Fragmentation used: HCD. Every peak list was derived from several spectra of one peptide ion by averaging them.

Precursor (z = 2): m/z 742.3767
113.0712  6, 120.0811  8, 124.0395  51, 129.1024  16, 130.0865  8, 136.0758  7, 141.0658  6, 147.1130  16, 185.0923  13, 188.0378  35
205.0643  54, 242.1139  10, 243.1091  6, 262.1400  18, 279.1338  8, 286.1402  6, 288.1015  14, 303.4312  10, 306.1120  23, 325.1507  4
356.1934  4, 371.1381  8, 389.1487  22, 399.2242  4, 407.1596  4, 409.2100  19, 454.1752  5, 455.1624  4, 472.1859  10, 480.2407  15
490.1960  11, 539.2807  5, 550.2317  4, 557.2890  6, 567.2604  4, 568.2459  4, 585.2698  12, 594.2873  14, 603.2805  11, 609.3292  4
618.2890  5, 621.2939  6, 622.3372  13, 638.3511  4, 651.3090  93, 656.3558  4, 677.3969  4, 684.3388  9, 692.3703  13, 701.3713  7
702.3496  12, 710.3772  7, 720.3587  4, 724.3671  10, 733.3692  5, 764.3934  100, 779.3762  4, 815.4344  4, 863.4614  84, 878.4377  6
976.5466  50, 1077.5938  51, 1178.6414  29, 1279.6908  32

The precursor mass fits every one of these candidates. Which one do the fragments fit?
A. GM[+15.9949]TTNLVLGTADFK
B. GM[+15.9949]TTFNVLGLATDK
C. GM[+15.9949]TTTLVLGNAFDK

The answer is C.

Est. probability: 99%
Interpreted peaks: 120.0811 = imm(F) | 129.1024 = y1-H2O | 130.0865 = y1-NH3 | 141.0658 = b2-CH4SO | 147.1130 = y1 | 205.0643 = b2 | 242.1139 = b3-CH4SO | 243.1091 = internal GNA | 262.1400 = y2 | 288.1015 = b3-H2O | 306.1120 = b3 | 356.1934 = internal LGNA | 389.1487 = b4-H2O | 407.1596 = b4 | 409.2100 = y3 | 480.2407 = y4 | 490.1960 = b5-H2O | 557.2890 = b6-CH4SO | 594.2873 = y5 | 603.2805 = b6-H2O | 621.2939 = b6 | 651.3090 = y6 | 656.3558 = b7-CH4SO | 692.3703 = a7 | 702.3496 = b7-H2O | 710.3772 = prec-CH4SO(2+) | 720.3587 = b7 | 733.3692 = prec-H2O(2+) | 764.3934 = y7 | 815.4344 = b8-H2O | 863.4614 = y8 | 976.5466 = y9 | 1077.5938 = y10 | 1178.6414 = y11 | 1279.6908 = y12